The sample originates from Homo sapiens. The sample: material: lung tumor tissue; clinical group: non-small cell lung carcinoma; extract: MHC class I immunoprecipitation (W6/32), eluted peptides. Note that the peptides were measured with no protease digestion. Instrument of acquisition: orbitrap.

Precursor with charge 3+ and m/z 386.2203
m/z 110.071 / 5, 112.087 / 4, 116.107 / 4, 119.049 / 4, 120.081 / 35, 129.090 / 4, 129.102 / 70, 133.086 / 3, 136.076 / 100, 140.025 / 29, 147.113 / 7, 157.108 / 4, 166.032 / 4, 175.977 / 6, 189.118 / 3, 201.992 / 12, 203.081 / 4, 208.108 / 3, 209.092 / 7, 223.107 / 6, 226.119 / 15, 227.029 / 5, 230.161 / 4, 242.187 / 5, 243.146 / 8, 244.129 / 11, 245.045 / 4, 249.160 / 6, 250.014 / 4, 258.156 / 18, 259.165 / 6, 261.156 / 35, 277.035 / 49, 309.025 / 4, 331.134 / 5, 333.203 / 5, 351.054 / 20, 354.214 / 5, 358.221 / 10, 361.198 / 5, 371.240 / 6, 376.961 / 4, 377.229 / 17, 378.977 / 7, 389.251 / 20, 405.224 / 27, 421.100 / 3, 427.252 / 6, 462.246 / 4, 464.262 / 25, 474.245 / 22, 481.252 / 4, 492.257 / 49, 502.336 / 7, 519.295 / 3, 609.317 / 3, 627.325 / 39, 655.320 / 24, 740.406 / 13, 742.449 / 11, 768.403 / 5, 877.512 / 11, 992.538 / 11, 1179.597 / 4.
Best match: RTFSYIKNK
Confidence: 99%
Could also be: none in contention
Elemental formula: C53H85N15O14; Theoretical neutral mass: 1155.6400 Da; Precursor error: -0.8 ppm; Bond coverage: 7 of 8; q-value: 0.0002; Source protein: A-kinase anchor protein 13 (AKAP13, Q12802); Residues whose order the peaks leave open: R1-T2
Assigned peaks: 147.113 -> y1 | 261.156 -> y2 | 389.251 -> y3 | 502.336 -> y4 | 333.203 -> y5^2+ | 258.156 -> b2 | 405.224 -> b3 | 492.257 -> b4 | 655.320 -> b5 | 768.403 -> b6 | 129.102 -> y1-H2O | 243.146 -> y2-H2O | 244.129 -> y2-NH3 | 371.240 -> y3-H2O | 474.245 -> b4-H2O | 992.538 -> b8-H2O | 230.161 -> a2 | 377.229 -> a3 | 464.262 -> a4 | 627.325 -> a5 | 740.406 -> a6 | 242.187 -> internal IK | 519.295 -> internal YIKN | 112.087 -> Imm-R-NH3 | 120.081 -> Imm-F | 136.076 -> Imm-Y